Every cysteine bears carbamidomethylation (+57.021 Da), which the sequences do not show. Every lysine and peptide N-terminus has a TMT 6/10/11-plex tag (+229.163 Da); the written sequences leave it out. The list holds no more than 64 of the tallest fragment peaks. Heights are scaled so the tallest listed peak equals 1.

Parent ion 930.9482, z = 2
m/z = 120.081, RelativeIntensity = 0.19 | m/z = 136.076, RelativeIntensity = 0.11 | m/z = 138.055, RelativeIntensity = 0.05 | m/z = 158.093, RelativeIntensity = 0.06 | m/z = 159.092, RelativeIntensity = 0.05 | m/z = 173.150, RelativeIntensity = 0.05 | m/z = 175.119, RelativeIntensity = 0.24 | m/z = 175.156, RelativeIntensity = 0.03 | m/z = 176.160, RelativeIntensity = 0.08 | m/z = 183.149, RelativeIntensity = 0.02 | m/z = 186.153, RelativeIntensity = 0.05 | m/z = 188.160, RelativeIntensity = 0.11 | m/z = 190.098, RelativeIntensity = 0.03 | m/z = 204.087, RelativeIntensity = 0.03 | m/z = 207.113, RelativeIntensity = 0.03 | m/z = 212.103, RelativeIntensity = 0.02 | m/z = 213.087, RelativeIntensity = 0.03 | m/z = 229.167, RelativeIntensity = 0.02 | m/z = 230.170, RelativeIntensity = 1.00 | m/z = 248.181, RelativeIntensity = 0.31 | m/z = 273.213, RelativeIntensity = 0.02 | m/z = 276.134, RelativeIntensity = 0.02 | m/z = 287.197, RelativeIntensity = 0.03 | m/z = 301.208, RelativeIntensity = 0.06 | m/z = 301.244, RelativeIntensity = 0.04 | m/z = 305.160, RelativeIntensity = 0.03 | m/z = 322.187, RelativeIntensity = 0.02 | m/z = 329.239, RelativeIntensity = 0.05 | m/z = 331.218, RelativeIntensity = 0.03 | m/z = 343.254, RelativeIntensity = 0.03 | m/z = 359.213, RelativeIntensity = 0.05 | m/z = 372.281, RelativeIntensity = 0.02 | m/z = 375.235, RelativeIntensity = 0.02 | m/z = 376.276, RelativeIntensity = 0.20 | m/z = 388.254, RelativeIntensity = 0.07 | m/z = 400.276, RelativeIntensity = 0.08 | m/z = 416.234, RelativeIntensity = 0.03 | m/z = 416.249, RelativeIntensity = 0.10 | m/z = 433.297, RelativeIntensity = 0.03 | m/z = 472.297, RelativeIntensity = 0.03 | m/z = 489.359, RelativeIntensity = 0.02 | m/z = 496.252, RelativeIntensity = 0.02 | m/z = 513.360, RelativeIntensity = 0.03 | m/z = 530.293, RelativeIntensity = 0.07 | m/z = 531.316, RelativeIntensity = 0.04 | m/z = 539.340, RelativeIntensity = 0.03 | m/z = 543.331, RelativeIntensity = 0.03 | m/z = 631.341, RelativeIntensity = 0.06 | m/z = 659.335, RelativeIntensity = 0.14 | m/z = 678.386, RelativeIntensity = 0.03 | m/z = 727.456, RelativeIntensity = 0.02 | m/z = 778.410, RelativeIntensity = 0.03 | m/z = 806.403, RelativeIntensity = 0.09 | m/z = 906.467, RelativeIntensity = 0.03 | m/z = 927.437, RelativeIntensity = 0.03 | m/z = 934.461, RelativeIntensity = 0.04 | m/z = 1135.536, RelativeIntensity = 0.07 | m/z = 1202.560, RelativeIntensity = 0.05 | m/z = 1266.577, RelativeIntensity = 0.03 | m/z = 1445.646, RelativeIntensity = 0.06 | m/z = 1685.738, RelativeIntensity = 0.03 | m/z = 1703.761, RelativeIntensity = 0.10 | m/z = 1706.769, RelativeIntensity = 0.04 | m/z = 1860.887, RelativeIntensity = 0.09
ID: WNEFQSNMVSSFR (confidence 0.99)
Mods: only the fixed ones | Calculated monoisotopic mass: 1859.8828 Da | Matched intensity: 56% | Bond coverage: 10 of 12 | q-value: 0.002 | Measured neutral mass: 1859.882 Da | Residues whose order the peaks leave open: S6-N7
Peak identities:
tag ion 230.170
y1 175.119
immonium F 120.081
b3 659.335
b1 416.249
p 1860.887
b4 806.403
b7 1135.536
b2 530.293
a1 388.254
y1-17 158.093
y12 1445.646
a3 631.341
y10 1202.560
immonium W 159.092
b5 934.461
y8 927.437
y2-17 305.160
a4 778.410
b8 1266.577
a5 906.467
y4 496.252
y2 322.187

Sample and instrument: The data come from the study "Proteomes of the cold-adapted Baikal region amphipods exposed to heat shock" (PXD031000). The sample: organism: Eulimnogammarus cyaneus; material: whole body; mixed conditions: heat shock (24.6 °C, 24 h), control 6 °C before and after exposition, pooled reference. Proteins were cut into peptides with trypsin. The instrument in this experiment was Q Exactive. Charge deconvolution was applied to those fragments whose charge was readable.